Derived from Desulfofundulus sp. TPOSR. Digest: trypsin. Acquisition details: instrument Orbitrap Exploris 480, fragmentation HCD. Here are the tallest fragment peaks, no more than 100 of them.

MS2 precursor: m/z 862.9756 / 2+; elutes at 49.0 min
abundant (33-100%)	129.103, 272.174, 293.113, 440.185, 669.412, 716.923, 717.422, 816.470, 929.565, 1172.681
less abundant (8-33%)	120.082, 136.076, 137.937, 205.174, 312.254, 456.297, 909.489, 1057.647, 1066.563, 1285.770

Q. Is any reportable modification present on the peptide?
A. No.

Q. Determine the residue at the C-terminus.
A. Residue: arginine (R).

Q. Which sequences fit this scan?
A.
* YEFIDKLFNVALPR, confident

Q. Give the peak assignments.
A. 272.174: y2 +PR; 456.297: y4 +AL; 669.412: y6 +NV; 816.470: y7 +F; 929.565: y8 +L; 1057.647: y9 +K; 1172.681: y10 +D; 1285.770: y11 +I; 716.923: y12++ +F; 293.113: b2 +YE; 440.185: b3 +F; 909.489: b7; 120.082: Imm-F; 136.076: Imm-Y; 717.422: y12++ isotope

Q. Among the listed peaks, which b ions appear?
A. b2, b3 and b7.

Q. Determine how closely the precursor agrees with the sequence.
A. Compared with the calculated m/z (862.9721), the error amounts to +4.0 ppm.